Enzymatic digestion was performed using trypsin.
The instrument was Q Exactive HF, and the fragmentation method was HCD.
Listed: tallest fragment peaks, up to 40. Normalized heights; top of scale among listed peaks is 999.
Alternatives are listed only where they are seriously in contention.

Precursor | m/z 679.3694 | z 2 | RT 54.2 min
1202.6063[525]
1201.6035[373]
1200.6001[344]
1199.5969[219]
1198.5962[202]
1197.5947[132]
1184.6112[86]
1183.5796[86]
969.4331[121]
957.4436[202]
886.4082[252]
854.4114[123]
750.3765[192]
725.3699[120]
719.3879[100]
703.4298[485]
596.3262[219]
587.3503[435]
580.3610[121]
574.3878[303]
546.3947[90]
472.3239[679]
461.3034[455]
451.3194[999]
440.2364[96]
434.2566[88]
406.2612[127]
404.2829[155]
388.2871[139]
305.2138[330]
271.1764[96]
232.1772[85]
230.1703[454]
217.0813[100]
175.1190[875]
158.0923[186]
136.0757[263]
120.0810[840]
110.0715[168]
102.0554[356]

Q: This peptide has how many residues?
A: It contains 9 residues.

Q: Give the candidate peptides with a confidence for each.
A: [TMTpro]-TSYDDALLR
Confidence: 99%
Lower-ranked matches: -

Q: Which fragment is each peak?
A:
  175.1190 y1
  472.3239 y4
  587.3503 y5
  406.2612 b1
  886.4082 b5
  957.4436 b6
  158.0923 y1-NH3
  271.1764 y2-NH3
  136.0757 immonium Y
  305.2138 whole tag

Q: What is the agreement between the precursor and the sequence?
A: That is an error of +2.4 ppm, since the calculated m/z is 679.3678.